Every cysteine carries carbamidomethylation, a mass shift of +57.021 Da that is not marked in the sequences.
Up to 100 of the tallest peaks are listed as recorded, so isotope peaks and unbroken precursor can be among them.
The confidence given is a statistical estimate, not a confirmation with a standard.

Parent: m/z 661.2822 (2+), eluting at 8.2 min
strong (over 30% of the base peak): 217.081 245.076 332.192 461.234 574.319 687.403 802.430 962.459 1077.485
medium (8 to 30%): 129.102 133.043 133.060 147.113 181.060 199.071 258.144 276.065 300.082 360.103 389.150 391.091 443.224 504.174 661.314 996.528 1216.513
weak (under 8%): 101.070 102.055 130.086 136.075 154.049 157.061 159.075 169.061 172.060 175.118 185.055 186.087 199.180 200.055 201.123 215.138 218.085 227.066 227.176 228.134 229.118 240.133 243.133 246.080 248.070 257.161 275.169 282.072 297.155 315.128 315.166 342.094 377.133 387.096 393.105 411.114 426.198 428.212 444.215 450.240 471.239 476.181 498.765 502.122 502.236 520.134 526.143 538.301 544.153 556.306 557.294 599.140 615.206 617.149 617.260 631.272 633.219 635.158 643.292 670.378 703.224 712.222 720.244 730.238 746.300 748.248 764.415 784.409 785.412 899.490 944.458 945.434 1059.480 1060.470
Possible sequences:
#1 DEDCDLLEGQK (99%)
Chemical formula: C52H84N14O24S
Intensity explained: 78%
Bonds covered: 9 of 10
Measured neutral mass: 1320.550 Da
Order taken from the database: D1-E2
Labelled peaks:
ion	m/z
y1 +K	147.113
y2 +Q	275.169
y3 +G	332.192
y4 +E	461.234
y5 +L	574.319
y6 +L	687.403
y7 +D	802.430
y8 +C	962.459
y9 +D	1077.485
b2 +DE	245.076
b3 +D	360.103
b4 +C	520.134
b5 +D	635.158
b6 +L	748.248
y1-H2O	129.102
y1-NH3	130.086
y2-H2O	257.161
y2-NH3	258.144
y3-NH3	315.166
y4-H2O	443.224
y5-H2O	556.306
y5-NH3	557.294
y6-NH3	670.378
y8-NH3	945.434
y9-H2O	1059.480
b2-H2O	227.066
b3-H2O	342.094
b4-H2O	502.122
b5-H2O	617.149
b6-H2O	730.238
a2	217.081
a6	720.244
GQ internal	186.087
LL-CO internal	199.180
DL-CO internal	201.123
LE-CO internal	215.138
LL internal	227.176
DL internal	229.118
LE internal	243.133
DC-CO internal	248.070
DC internal	276.065
EGQ internal	315.128
CDL internal	389.150
DCD internal	391.091
LEGQ internal	428.212
DCDL internal	504.174
immonium Q	101.070
immonium E	102.055
immonium C(cam)	133.043
a2 isotope	218.085
b2 isotope	246.080

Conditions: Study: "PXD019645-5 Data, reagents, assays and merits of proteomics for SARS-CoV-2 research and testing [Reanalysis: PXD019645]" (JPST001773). Digestion was done with trypsin. The mass spectrometer used for acquisition was Orbitrap Fusion Lumos.